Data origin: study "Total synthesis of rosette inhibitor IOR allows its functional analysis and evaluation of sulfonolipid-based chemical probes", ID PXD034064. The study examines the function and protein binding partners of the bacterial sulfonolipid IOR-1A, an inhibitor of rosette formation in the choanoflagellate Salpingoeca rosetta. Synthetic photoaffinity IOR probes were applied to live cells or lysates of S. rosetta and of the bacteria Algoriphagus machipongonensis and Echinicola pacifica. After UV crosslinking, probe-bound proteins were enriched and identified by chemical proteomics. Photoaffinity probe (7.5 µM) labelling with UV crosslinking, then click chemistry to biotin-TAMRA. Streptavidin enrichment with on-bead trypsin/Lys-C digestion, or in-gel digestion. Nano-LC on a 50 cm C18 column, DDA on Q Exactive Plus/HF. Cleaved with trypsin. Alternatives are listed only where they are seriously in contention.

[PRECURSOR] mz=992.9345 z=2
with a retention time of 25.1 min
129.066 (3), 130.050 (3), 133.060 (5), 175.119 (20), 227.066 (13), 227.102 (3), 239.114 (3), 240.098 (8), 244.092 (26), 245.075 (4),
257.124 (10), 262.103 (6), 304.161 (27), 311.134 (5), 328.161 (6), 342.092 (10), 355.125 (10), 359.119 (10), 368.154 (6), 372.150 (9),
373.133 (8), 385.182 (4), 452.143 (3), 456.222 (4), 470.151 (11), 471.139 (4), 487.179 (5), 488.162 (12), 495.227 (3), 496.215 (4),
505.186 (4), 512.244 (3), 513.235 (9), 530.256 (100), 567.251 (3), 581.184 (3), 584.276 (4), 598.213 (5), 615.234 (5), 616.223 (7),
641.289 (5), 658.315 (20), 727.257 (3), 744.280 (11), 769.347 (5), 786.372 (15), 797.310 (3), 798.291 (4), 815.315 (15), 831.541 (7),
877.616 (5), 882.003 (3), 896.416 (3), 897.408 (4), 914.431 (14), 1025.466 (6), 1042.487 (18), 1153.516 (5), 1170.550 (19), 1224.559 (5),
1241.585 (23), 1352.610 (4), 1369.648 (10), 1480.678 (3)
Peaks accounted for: {"y1 +R": 175.119, "y2 +E": 304.161, "y4 +PE": 530.256, "y5 +Q": 658.315, "y6 +Q": 786.372, "y7 +Q": 914.431, "y8 +Q": 1042.487, "y9 +Q": 1170.550, "y10 +A": 1241.585, "y11 +Q": 1369.648, "b1 +(+42.01)-S": 130.050, "b2 +D": 245.075, "b3 +Q": 373.133, "b4 +D": 488.162, "b5 +Q": 616.223, "b6 +Q": 744.280, "b7 +A": 815.315, "y4-H2O": 512.244, "y4-NH3": 513.235, "y5-NH3": 641.289, "y6-NH3": 769.347, "y7-H2O": 896.416, "y7-NH3": 897.408, "y8-NH3": 1025.466, "y9-NH3": 1153.516, "y10-NH3": 1224.559, "y11-NH3": 1352.610, "y12-NH3": 1480.678, "b2-H2O": 227.066, "b3-H2O": 355.125, "b4-H2O": 470.151, "b4-NH3": 471.139, "b5-H2O": 598.213, "b6-NH3": 727.257, "b7-H2O": 797.310, "b7-NH3": 798.291, "internal PE": 227.102, "internal DQ": 244.092, "internal QQ": 257.124, "internal QQA": 328.161, "internal DQD": 359.119, "internal QDQ": 372.150, "internal QQQ": 385.182, "internal QQAQ": 456.222, "internal DQDQ": 487.179}
Hits:
1. (+42.01)-SDQDQQAQQQQQPEER (confidence 0.99)
Calculated monoisotopic mass: 1983.8518 Da
Precursor mass error: +1.3 ppm
From protein: Cell division cycle protein 48 (PTSG_01991, F2TZJ8)
Taxon: Salpingoeca rosetta